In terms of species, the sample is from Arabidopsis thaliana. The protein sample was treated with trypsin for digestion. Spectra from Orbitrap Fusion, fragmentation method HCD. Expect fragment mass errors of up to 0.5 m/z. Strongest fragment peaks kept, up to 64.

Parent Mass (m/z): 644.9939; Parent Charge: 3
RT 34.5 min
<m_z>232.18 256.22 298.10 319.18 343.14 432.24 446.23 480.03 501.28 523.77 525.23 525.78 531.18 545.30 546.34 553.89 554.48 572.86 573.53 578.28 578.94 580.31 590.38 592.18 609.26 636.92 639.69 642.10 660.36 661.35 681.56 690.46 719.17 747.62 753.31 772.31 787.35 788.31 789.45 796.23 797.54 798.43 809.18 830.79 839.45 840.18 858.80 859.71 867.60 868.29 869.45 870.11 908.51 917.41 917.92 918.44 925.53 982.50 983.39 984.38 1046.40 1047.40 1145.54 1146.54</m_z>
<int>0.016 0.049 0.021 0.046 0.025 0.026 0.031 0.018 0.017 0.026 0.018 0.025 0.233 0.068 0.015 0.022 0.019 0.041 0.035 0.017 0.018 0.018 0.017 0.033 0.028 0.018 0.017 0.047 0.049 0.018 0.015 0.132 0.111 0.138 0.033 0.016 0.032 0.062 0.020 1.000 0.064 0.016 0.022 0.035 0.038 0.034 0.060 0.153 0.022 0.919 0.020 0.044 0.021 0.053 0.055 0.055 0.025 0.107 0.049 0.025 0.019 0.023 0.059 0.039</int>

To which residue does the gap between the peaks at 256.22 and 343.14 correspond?
Difference 86.92, in line with serine (S) (residue mass 87.03).

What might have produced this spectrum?
- VVGSPGGPHYGHQDLISGR (99%)

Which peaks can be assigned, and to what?
319.18 y3 | 432.24 y4 | 545.30 y5 | 660.36 y6 | 925.53 y8 | 982.50 y9 | 690.46 y12++ | 719.17 y13++ | 747.62 y14++ | 796.23 y15++ | 531.18 y15+++ | 839.45 y16++ | 868.29 y17++ | 917.41 y18++ | 256.22 b3 | 343.14 b4 | 859.71 y17-NH3++ | 546.34 y5 iso1 | 661.35 y6 iso1 | 983.39 y9 iso1

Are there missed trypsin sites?
Missed sites: 0.

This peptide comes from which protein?
Alpha/beta hydrolase family protein (At1g73750, A0A1P8AWG3), residues 414 to 432 (shared; other genes: 4).

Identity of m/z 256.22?
The signal at m/z 256.22 is annotated b3: the first 3 residues (VVG), charge 1+.